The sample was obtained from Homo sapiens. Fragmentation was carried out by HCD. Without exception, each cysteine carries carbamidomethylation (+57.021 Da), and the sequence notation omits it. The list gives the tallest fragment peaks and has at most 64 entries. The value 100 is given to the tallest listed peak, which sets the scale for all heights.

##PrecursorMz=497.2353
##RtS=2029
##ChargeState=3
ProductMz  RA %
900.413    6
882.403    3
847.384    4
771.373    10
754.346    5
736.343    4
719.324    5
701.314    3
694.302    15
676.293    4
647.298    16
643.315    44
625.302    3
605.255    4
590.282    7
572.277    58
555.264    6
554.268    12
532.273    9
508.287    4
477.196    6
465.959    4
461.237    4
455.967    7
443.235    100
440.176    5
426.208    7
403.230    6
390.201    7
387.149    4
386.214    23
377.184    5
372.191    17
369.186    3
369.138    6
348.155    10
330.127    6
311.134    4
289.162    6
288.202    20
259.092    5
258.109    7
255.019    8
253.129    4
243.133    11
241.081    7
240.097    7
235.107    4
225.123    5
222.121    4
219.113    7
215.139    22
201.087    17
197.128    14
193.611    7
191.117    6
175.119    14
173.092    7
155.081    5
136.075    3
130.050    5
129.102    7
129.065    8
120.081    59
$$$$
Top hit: ELFAEEQAEGPNR (confidence 99%)
Modified residues: none
Elemental formula: C63H96N18O24
Theoretical neutral mass: 1488.6845 Da
Mass error: -0.3 ppm
Bond coverage: 11 of 12
Source protein: Lysophospholipid acyltransferase LPCAT4 (LPCAT4, Q643R3)
Position in protein: 414-426
Observed mass: 1488.684 Da
Stretches of unproven order: E1-L2
Interpreted peaks:
- 120.081: immonium F
- 155.081: internal GP
- 173.092: internal AE-CO
- 175.119: y1
- 191.117: internal FA-CO
- 193.611: y3^2
- 201.087: internal AE
- 215.139: a2
- 219.113: internal FA
- 222.121: y4^2
- 225.123: b2-H2O
- 240.097: internal EQ-H2O
- 241.081: internal EE-H2O
- 243.133: b2
- 258.109: internal EQ
- 259.092: internal EE
- 289.162: y2
- 330.127: internal AEE
- 348.155: internal FAE
- 369.138: internal EEQ-H2O
- 369.186: y3-NH3
- 372.191: b3-H2O
- 377.184: y7-H2O^2
- 386.214: y3
- 387.149: internal EEQ
- 390.201: b3
- 426.208: y4-NH3
- 443.235: y4
- 461.237: b4
- 477.196: internal FAEE
- 554.268: y5-H2O
- 572.277: y5
- 590.282: b5
- 625.302: y6-H2O
- 643.315: y6
- 701.314: b6-H2O
- 719.324: b6
- 754.346: y7-NH3
- 771.373: y7
- 847.384: b7
- 882.403: y8-H2O
- 900.413: y8